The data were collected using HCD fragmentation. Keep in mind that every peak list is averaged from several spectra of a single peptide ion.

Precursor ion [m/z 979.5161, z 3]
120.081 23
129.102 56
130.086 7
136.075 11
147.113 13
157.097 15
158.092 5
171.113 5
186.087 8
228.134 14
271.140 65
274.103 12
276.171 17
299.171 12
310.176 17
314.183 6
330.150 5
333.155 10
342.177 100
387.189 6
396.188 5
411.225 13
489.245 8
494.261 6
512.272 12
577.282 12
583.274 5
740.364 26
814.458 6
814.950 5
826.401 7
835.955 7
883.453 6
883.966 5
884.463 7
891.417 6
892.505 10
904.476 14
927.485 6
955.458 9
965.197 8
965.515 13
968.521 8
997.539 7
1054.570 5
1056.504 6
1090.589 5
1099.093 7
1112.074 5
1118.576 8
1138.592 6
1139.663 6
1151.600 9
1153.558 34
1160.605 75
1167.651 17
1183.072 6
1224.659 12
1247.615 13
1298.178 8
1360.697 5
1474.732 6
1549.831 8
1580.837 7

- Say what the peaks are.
    147.113 y1+
  310.176 y2+
  411.225 y3+
  512.272 y4+
  740.364 y6+
  955.458 y9+
  1056.504 y10+
  1153.558 y11+
  577.282 y11++
  968.521 y18++
  1112.074 y21++
  1160.605 y22++
  1224.659 y23++
  1298.178 y24++
  927.485 y26+++
  157.097 b1+
  271.140 b2+
  342.177 b3+
  489.245 b4+
  835.955 b15++
  892.505 b16++
  1099.093 b21++
  130.086 y1-NH3+
  494.261 y4-H2O+
  1151.600 y22-H2O++
  1090.589 b21-NH3++
  129.102 a1+
  314.183 a3+
  158.092 internal NA-CO
  171.113 internal LG
  186.087 internal NA
  276.171 internal FK
  330.150 internal TPM
  333.155 internal NAF
  120.081 immonium F
  136.075 immonium Y

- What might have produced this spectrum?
  [Carbamyl]-INAFKPTADRPFVLGLPTGGTPMTTYK [99%]